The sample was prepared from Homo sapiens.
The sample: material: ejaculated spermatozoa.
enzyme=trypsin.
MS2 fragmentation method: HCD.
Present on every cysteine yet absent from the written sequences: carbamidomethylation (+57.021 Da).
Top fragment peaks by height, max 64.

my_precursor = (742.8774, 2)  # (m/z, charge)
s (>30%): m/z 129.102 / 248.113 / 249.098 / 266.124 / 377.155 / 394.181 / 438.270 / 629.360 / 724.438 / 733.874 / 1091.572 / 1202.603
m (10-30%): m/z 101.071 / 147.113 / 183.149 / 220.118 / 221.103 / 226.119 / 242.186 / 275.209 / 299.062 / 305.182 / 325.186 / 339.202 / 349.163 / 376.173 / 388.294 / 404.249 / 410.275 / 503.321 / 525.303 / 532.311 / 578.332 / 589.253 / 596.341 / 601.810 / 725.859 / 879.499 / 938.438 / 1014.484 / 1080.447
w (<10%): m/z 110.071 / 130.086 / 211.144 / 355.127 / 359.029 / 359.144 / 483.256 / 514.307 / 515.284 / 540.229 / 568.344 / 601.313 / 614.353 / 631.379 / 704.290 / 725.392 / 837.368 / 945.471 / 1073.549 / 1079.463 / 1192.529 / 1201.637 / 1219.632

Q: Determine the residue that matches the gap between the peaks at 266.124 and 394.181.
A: Here the gap is 128.057, a match for glutamine (Q) with its residue mass of 128.059.

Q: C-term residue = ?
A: K (lysine).

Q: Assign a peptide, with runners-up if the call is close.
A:
#1 QHQPDTFQDLKK | 99%

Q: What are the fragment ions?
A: 147.113 -> y1 | 275.209 -> y2 | 388.294 -> y3 | 503.321 -> y4 | 631.379 -> y5 | 879.499 -> y7 | 1091.572 -> y9 | 1219.632 -> y10 | 266.124 -> b2 | 394.181 -> b3 | 129.102 -> y1-H2O | 130.086 -> y1-NH3 | 614.353 -> y5-NH3 | 1073.549 -> y9-H2O | 1201.637 -> y10-H2O | 1202.603 -> y10-NH3 | 601.313 -> y10-H2O++ | 601.810 -> y10-NH3++ | 248.113 -> b2-H2O | 249.098 -> b2-NH3 | 376.173 -> b3-H2O | 377.155 -> b3-NH3 | 837.368 -> b7-NH3 | 1079.463 -> b9-H2O | 1080.447 -> b9-NH3 | 540.229 -> b9-H2O++ | 1192.529 -> b10-H2O | 101.071 -> a1 | 733.874 -> precursor-H2O++ | 226.119 -> internal QP | 242.186 -> internal LK | 704.290 -> internal PDTFQD | 110.071 -> immonium H